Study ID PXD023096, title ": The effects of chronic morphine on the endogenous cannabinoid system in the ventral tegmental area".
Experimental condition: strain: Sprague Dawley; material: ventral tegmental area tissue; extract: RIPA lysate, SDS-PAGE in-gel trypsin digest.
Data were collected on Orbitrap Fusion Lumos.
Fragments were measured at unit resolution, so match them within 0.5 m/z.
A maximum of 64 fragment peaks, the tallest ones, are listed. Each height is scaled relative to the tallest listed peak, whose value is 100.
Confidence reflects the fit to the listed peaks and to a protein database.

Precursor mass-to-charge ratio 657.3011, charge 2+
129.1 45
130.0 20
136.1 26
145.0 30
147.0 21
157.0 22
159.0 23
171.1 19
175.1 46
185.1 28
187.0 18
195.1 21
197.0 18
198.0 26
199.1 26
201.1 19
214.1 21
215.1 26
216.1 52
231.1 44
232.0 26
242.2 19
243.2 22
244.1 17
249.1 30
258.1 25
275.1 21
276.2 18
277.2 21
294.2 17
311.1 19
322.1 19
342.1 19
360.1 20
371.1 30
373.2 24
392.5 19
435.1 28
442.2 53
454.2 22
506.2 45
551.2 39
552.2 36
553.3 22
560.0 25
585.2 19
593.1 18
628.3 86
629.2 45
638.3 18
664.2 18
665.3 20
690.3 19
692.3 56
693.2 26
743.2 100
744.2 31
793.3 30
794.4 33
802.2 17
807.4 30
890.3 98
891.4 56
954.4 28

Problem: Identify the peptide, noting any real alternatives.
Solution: {"SGSQFDWALM(ox)R": 0.99}

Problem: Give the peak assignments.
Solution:
145.0,b2
157.0,y1-H2O
159.0,imm(W)
175.1,y1
214.1,b3-H2O
232.0,b3
322.1,y2
342.1,b4-H2O
360.1,b4
435.1,y3
506.2,y4
692.3,y5
693.2,y5 isotope
807.4,y6
954.4,y7

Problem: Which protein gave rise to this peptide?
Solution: Leucine-rich PPR motif-containing protein, mitochondrial (Lrpprc, Q5SGE0), residues 78 to 88.

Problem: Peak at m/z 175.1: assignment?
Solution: Ion y1 is the peak at m/z 175.1: the last residue (R), charge 1+.

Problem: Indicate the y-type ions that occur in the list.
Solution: y1, y2, y3, y4, y5, y6 and y7.